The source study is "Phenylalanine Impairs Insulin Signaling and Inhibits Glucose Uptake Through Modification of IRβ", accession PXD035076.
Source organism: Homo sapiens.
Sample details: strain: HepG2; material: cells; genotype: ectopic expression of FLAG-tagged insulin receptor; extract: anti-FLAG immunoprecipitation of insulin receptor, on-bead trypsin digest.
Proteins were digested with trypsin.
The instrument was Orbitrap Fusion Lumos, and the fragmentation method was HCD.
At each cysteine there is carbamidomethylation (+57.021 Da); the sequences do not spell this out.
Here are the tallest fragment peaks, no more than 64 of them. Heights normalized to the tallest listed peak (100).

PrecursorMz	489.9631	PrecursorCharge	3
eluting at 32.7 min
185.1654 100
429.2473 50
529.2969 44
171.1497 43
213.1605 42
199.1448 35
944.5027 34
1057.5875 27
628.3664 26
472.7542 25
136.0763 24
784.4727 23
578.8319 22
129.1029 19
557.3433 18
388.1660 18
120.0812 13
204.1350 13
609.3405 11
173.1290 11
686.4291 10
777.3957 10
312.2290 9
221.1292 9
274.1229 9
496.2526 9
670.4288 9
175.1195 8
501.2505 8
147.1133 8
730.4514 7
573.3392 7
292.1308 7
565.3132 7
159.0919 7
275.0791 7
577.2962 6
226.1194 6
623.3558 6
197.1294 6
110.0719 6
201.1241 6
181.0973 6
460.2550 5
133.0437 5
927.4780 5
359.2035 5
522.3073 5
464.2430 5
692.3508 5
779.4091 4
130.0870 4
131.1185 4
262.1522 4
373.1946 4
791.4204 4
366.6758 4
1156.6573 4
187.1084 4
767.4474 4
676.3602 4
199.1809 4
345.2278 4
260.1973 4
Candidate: unidentified